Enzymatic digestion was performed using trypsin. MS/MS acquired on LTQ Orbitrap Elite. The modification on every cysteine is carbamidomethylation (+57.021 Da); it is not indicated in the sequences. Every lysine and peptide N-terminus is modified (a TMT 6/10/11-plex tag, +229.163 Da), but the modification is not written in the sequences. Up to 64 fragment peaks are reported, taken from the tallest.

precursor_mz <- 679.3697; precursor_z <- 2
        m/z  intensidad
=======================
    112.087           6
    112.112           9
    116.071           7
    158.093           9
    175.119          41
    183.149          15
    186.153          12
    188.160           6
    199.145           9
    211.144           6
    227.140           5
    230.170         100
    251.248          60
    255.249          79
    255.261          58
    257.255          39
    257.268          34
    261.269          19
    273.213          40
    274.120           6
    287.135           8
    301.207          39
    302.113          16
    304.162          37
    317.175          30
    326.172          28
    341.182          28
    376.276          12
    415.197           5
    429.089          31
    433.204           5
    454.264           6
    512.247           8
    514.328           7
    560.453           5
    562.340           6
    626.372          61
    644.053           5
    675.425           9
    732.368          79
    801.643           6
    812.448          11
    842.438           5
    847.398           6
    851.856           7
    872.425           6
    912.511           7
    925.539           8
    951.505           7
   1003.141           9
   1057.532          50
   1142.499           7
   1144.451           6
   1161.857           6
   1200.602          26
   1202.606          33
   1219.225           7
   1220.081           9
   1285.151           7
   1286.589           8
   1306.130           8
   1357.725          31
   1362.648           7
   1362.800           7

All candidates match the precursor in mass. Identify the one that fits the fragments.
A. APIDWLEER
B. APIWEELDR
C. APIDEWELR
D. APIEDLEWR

A. The b and y ion matches total 10 for A, 4 for B, 6 for C and 4 for D.

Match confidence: 0.99
Peak assignments: 230.17 = whole tag | 732.37 = y5 | 626.37 = b4 | 1057.53 = y8 | 175.12 = y1 | 273.21 = a1 | 301.21 = b1 | 304.16 = y2 | 1357.73 = precursor | 326.17 = int PID | 812.45 = b5 | 158.09 = y1-NH3 | 287.14 = y2-NH3 | 512.25 = int PIDW | 925.54 = b6 | 847.40 = y6 | 112.09 = Imm-R-NH3 | 433.20 = y3 | 415.20 = y3-H2O